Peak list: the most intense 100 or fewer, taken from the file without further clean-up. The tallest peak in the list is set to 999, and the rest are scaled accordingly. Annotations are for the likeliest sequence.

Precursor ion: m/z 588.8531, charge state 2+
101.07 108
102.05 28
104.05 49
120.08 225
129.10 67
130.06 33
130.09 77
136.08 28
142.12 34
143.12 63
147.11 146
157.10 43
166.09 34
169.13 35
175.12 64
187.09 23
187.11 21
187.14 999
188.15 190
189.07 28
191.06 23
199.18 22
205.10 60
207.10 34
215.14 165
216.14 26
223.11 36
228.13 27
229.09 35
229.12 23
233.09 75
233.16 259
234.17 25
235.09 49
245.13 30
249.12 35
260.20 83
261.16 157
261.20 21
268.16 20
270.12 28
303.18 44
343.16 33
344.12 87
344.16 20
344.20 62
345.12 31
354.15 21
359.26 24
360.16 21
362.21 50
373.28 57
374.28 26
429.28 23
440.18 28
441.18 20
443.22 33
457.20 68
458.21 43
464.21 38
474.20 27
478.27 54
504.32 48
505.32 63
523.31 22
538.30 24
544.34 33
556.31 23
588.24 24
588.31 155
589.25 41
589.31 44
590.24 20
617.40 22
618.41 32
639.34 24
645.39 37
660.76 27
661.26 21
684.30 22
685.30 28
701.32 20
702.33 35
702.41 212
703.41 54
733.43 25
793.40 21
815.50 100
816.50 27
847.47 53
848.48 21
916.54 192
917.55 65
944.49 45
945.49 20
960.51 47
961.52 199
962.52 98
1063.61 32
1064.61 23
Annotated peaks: 101.07 = immonium Q; 120.08 = immonium F; 129.10 = y1-H2O; 130.09 = y1-NH3; 147.11 = y1; 233.16 = a2; 234.17 = a2 isotope; 260.20 = y2; 261.16 = b2; 261.20 = y2 isotope; 344.16 = internal GTGQ; 344.20 = b3-H2O; 359.26 = y3; 362.21 = b3; 523.31 = y10-H2O 2+; 544.34 = y5; 645.39 = y6; 702.41 = y7; 703.41 = y7 isotope; 815.50 = y8; 816.50 = y8 isotope; 916.54 = y9; 917.55 = y9 isotope; 1063.61 = y10; 1064.61 = y10 isotope
Plausible peptides: {"IFTLGTGQVIK": 0.99}
Modifications: none; Mass error: +0.2 ppm; Share of listed intensity explained: 33%; Cleavages seen: 9 of 10; From protein: peptidylprolyl isomerase (LOC116288405, A0A6P8HEJ7); Order taken from the database: G7-Q8

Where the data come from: The analysed material came from Actinia fragacea. Experimental condition: material: nematocysts; extract: SDT buffer protein extract, trypsin digest. Proteolytic enzyme: trypsin. Instrument of acquisition: Q Exactive HF.